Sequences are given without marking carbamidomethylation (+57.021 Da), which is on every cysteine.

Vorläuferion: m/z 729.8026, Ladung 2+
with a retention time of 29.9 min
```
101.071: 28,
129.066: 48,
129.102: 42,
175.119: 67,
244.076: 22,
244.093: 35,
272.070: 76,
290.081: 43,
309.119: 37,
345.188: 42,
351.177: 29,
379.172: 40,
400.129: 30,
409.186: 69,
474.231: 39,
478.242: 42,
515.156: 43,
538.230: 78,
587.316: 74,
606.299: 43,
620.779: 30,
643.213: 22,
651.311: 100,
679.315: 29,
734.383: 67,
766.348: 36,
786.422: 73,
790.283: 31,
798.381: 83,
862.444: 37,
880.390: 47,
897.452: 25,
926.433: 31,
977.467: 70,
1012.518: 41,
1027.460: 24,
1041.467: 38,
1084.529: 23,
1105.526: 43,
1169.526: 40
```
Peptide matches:
  ECQDQFLESM[Oxidation]R, probability 99%
Bonds covered: 8 of 10
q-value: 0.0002
Protein match: ATP synthase subunit alpha (atpA, A0A0H5B643)
Residues the ladder does not order: E1-C2, S9-M10
Matched peaks:
mz,ion
101.071,imm. Q
175.119,y1
244.093,int QD
272.070,b2-H2O
290.081,b2
345.188,y3-CH4SO
400.129,b3-H2O
409.186,y3
474.231,y4-CH4SO
515.156,b4-H2O
538.230,y4
587.316,y5-CH4SO
643.213,b5-H2O
651.311,y5
734.383,y6-CH4SO
790.283,b6-H2O
798.381,y6
862.444,y7-CH4SO
926.433,y7
977.467,y8-CH4SO
1041.467,y8
1105.526,y9-CH4SO
1169.526,y9

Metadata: The sample comes from Prevotella intermedia ATCC 25611 = DSM 20706. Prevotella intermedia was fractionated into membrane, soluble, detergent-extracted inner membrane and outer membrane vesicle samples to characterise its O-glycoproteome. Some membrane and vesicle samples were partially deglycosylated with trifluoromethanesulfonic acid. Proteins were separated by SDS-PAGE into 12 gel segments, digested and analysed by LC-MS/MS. Experimental condition: strain: ATCC 25611. Proteins were subjected to digestion with trypsin. Data were collected on Orbitrap Fusion Lumos.